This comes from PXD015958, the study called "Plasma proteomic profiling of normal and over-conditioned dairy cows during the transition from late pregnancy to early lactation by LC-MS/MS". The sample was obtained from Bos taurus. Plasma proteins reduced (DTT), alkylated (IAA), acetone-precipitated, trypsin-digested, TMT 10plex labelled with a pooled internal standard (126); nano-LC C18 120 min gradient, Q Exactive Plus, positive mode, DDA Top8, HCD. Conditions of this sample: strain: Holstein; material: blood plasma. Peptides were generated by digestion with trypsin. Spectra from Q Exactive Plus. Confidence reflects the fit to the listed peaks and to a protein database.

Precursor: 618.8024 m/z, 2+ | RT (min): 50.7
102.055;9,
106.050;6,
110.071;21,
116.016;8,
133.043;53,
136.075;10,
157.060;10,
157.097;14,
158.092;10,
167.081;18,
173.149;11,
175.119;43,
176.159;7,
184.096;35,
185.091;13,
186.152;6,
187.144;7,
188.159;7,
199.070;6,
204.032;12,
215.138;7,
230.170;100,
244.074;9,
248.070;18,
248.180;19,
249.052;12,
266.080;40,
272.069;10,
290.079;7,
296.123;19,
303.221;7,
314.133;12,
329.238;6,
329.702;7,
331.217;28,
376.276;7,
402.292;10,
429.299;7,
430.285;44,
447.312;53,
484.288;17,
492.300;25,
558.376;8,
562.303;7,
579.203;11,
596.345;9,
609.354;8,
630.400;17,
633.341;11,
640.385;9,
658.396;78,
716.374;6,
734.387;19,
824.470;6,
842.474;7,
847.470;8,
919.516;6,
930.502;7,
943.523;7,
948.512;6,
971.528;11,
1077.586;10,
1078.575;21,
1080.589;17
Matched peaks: 106.050 [y1] | 266.080 [y2] | 579.203 [y5] | 331.217 [b1] | 430.285 [b2] | 658.396 [b3] | 842.474 [b5] | 971.528 [b6] | 248.070 [y2-H2O] | 640.385 [b3-H2O] | 824.470 [b5-H2O] | 303.221 [a1] | 402.292 [a2] | 630.400 [a3] | 943.523 [a6] | 296.123 [int(PSE-H2O)] | 314.133 [int(PSE)] | 102.055 [imm E] | 133.043 [imm C(cam)] | 230.170 [cleaved tag]
Proposed sequence: [TMT6plex]-TVK[Succinyl]PSEC[Carbamidomethyl]S (prob. 0.90)
Modifications: a TMT 6/10/11-plex tag on the N-terminus, succinylation on K3 and carbamidomethylation on C7
Explained intensity: 46%
Precursor neutral mass: 1235.590 Da
Order not fixed by the main ion series: P4-S5